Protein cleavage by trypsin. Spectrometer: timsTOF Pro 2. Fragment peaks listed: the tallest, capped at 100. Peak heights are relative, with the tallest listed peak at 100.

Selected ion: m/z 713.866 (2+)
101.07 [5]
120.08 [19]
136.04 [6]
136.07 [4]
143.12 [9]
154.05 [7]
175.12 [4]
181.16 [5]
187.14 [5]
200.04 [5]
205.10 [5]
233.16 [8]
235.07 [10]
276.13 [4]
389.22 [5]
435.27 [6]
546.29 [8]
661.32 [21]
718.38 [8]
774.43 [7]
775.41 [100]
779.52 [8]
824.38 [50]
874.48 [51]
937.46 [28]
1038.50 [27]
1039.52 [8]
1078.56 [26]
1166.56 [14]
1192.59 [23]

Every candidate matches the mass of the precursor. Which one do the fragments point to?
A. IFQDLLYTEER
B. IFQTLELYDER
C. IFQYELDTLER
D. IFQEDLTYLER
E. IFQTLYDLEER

E fits best. b and y ions that find a matching peak: 4 for A, 6 for B, 4 for C, 4 for D and 8 for E.

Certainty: 99%
Matched peaks: 101.07: imm(Q); 120.08: imm(F); 136.07: imm(Y); 175.12: y1; 233.16: a2; 389.22: b3; 546.29: y4; 661.32: y5; 824.38: y6; 937.46: y7; 1038.50: y8; 1166.56: y9